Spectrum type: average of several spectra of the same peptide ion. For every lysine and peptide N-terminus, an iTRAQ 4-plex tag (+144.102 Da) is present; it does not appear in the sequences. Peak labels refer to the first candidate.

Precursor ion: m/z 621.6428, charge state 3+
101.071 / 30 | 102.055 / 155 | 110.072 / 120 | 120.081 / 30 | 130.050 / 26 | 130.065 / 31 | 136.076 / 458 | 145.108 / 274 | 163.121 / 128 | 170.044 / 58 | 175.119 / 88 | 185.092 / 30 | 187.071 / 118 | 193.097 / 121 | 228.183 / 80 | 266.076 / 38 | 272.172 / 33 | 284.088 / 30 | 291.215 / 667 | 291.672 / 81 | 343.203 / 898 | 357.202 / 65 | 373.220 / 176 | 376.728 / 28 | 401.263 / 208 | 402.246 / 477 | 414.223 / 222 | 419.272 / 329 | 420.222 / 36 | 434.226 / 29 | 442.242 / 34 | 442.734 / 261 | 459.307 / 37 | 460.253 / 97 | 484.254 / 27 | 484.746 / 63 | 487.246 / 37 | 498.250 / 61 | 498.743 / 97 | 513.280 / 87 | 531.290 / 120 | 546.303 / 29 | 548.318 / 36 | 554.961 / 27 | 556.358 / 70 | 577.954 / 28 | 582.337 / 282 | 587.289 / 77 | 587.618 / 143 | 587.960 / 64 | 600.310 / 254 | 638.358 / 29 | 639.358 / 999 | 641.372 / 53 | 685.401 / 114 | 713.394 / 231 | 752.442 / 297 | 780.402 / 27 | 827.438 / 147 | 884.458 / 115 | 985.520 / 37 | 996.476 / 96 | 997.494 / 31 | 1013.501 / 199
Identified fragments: 291.215 is y1, 419.272 is y2, 582.337 is y3, 291.672 is y3++, 639.358 is y4, 752.442 is y5, 376.728 is y5++, 373.220 is b2, 460.253 is b3, 531.290 is b4, 401.263 is y2-H2O, 402.246 is y2-NH3, 442.242 is b3-H2O, 513.280 is b4-H2O, 600.310 is b5-H3PO4, 713.394 is b6-H3PO4, 827.438 is b7-H3PO4, 884.458 is b8-H3PO4, 1013.501 is b9-H3PO4, 187.071 is int(GE), 101.071 is imm(Q), 102.055 is imm(E), 136.076 is imm(Y), 145.108 is whole tag
Matches:
1. IDSAS[+79.9663]LNGELGYQK (99%)
Calculated mass: 1861.9066 Da
Explained intensity: 63%

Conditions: Organism: Mus musculus. These are HCD spectra.